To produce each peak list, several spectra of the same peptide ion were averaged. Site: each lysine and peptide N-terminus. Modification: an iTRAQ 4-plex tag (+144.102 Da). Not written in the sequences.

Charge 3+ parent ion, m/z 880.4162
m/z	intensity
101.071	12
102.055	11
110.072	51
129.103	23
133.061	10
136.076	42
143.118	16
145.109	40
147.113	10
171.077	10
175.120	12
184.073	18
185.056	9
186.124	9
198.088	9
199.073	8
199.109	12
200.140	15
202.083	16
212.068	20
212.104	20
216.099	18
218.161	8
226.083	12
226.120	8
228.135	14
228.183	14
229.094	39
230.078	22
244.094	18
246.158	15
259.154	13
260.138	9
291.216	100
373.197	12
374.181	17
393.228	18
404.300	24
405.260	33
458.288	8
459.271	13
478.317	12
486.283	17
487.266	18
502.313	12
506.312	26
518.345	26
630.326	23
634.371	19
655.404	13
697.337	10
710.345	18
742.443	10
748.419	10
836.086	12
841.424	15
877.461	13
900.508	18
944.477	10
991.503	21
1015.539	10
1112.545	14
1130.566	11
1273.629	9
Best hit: TFLQNENITS[+79.9663]HDDGTSHNLK, 0.65; else TFLQNENIT[+79.9663]SHDDGTSHNLK, 0.30
Localization is not certain.
Fragment ions for the leading candidate: 291.216 = y1 | 110.072 = imm H | 145.109 = tag ion | 518.345 = y3 | 506.312 = b3 | 404.300 = y2 | 991.503 = b7 | 634.371 = b4 | 393.228 = b2 | 900.508 = y7 | 246.158 = b1 | 1112.545 = y9-H2O | 877.461 = b6 | 655.404 = y4 | 478.317 = a3 | 101.071 = imm Q | 1130.566 = y9 | 102.055 = imm E | 1015.539 = y8 | 742.443 = y5 | 748.419 = b5 | 218.161 = a1

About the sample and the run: Sample: Plasmodium falciparum. The fragmentation method was HCD.